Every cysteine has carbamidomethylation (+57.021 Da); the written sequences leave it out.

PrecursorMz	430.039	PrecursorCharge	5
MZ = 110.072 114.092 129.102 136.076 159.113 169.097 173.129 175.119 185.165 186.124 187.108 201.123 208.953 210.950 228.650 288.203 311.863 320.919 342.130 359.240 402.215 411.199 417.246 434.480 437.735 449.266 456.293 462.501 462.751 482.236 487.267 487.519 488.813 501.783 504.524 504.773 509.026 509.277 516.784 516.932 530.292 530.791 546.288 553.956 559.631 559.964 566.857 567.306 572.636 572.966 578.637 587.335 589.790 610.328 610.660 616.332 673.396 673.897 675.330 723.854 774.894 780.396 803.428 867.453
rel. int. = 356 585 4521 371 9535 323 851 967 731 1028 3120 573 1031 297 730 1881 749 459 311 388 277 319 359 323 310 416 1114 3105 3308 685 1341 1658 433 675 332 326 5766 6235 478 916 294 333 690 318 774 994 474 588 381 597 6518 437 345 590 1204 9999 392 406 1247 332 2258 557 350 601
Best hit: ISVLGKGSMRDKAKEEELR
Estimated probability: 99%
Calculated mass: 2145.1576 Da | Share of listed intensity explained: 34% | From protein: KH domain-containing, RNA-binding, signal transduction-associated protein 1 (KHDRBS1, Q07666) | Protein positions: 195-213 | Protein's organism: Homo sapiens
Peaks accounted for: 616.332 y16³⁺; 578.637 y15³⁺; 774.894 y13²⁺; 288.203 y2; 675.330 y5; 559.964 y14³⁺ iso1; 175.119 y1; 516.932 y13³⁺; 173.129 a2; 559.631 y14³⁺; 546.288 y4; 501.783 y8²⁺; 867.453 y15²⁺; 201.123 b2; 417.246 y3; 803.428 y6; 437.735 y7²⁺; 402.215 y6²⁺

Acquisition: Sample from Homo sapiens. The digest was prepared with trypsin. The fragments were produced by HCD.